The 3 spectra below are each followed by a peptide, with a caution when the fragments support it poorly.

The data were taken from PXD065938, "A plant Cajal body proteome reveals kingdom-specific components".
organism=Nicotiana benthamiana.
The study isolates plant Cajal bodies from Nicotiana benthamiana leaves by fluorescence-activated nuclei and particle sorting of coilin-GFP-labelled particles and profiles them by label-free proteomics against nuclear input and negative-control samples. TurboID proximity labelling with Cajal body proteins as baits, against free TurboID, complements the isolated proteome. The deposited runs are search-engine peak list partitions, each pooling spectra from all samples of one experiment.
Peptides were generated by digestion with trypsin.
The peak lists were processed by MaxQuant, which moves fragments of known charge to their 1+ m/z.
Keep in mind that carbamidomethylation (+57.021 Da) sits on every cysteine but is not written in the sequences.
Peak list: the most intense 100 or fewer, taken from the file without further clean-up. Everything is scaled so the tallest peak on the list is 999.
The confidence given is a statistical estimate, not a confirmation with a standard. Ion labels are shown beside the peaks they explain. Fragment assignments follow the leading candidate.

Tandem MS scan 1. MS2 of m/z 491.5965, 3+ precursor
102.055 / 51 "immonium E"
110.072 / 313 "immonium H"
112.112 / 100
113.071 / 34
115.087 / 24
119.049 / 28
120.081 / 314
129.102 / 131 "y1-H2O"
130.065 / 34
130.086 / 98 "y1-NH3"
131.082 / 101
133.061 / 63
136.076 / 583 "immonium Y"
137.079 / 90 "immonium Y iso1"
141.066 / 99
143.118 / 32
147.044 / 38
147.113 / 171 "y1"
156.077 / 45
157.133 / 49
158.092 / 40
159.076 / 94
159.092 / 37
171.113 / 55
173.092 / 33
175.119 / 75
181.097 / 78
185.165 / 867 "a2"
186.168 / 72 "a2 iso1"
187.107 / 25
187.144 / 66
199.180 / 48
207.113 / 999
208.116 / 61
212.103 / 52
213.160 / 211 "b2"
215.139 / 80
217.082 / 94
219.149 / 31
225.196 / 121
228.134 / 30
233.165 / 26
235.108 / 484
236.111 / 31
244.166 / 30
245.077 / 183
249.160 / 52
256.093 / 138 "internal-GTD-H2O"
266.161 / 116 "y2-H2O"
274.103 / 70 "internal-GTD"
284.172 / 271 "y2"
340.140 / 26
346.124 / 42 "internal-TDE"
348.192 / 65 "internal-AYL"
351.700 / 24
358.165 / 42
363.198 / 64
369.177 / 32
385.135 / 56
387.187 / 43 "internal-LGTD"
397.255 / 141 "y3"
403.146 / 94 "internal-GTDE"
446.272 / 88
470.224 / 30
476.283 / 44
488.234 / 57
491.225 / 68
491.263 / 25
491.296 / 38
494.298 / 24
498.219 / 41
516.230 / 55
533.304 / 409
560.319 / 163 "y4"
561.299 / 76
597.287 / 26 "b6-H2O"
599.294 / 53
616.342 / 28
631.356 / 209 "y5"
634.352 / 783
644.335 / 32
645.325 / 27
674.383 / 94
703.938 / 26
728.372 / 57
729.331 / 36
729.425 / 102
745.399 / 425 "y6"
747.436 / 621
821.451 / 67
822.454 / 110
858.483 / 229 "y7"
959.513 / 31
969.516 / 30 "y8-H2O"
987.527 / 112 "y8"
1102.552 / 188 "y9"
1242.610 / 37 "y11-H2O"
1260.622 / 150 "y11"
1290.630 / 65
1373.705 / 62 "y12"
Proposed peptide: VLGTDELNAYLHK
Chance of being right: 0.99
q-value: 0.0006; Measured neutral mass: 1471.768 Da

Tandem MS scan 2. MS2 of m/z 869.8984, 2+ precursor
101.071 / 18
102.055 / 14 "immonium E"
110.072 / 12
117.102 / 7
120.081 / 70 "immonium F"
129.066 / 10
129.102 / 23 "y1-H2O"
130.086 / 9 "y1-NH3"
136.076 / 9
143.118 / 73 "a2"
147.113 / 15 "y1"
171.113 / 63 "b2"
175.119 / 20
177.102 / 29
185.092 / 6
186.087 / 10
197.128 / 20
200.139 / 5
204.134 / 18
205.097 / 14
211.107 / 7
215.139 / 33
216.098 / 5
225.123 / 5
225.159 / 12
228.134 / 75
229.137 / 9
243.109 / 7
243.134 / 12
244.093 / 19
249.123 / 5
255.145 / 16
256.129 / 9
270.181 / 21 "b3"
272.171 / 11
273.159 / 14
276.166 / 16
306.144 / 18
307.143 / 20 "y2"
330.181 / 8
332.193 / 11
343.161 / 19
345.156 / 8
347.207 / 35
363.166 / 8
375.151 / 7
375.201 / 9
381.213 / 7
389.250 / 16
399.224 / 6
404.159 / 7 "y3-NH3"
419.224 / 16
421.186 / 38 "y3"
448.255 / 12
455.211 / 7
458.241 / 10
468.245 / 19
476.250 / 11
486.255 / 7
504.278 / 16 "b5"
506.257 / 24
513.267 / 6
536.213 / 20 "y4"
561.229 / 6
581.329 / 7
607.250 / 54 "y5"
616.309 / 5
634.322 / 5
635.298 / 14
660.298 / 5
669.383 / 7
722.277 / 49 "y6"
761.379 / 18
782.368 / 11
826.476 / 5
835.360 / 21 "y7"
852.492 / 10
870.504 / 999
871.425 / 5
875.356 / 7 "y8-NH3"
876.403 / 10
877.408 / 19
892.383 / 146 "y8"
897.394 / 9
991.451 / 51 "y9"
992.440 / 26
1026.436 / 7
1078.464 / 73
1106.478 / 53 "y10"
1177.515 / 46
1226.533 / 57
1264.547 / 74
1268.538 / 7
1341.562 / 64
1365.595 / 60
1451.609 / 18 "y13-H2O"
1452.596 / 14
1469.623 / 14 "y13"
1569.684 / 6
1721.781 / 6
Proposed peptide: IGVFSEDVGLDADNCK
Chance of being right: 0.50
Could also be: IGFVSEDVGLDADNCK 0.25
The peaks leave doubt about the order of one residue pair.
Measured neutral mass: 1737.782 Da

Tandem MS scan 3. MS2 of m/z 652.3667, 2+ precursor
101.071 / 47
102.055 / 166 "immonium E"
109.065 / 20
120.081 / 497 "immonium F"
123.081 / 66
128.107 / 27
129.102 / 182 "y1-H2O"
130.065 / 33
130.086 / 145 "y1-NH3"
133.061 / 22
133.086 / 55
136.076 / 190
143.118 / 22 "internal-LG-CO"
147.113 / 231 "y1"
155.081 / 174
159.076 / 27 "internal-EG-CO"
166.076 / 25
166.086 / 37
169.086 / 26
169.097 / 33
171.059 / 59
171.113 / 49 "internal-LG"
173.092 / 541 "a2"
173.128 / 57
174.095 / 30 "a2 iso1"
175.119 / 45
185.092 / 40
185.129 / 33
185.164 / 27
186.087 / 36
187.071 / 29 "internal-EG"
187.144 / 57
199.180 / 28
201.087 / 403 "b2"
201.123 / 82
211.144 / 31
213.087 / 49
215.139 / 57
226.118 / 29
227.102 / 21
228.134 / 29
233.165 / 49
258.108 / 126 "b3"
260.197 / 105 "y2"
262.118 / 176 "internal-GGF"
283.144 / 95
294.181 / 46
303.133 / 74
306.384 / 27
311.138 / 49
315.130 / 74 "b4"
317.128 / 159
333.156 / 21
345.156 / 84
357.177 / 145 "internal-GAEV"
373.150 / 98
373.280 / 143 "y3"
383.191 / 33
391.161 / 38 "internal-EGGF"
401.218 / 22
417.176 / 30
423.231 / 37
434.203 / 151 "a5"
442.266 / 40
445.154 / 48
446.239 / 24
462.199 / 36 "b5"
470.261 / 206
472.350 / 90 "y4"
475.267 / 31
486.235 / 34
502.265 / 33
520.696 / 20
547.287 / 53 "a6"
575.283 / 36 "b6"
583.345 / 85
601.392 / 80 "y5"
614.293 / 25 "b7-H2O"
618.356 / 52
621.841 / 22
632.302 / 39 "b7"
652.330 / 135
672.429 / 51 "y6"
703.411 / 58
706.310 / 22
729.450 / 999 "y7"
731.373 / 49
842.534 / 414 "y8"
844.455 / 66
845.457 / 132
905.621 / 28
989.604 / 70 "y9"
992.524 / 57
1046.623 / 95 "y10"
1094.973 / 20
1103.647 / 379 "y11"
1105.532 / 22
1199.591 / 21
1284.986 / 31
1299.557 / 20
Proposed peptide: AEGGFLGAEVILK
Chance of being right: 0.99
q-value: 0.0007; Measured neutral mass: 1302.719 Da